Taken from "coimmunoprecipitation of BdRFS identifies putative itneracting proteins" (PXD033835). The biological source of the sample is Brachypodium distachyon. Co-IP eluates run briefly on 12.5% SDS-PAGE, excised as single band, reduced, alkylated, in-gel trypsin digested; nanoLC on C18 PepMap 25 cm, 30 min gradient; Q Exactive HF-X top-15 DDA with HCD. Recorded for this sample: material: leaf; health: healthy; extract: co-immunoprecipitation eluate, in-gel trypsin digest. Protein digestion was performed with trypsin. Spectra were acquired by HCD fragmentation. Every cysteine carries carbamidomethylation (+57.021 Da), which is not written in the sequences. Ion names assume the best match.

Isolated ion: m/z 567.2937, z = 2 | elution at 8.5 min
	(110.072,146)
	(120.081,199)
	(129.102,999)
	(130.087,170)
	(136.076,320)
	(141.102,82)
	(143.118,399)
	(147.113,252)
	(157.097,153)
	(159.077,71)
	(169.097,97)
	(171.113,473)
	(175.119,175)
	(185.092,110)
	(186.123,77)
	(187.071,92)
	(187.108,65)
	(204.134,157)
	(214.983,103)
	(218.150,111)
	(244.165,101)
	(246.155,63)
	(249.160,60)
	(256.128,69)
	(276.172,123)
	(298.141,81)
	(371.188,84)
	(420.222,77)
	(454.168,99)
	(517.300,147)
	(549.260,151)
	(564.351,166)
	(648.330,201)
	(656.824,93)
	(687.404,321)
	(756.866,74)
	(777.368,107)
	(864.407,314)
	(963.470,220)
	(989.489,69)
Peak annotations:
a(2)	143.118
b(2)	171.113
y(1)	175.119
y(4)	420.222
y(5)	549.260
y(6)	648.330
y(7)	777.368
y(8)	864.407
y(9)	963.470
Candidates, best first:
  AVVSEVESASR (prob. 99%)
Formula: C46H80N14O19
Calculated monoisotopic mass: 1132.5724 Da
Precursor mass error: +0.4 ppm
Share of listed intensity explained: 31%
Cleavages seen: 7 of 10
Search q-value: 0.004
Protein match: Translin (LOC100842255, I1I4B9)
Precursor neutral mass: 1132.573 Da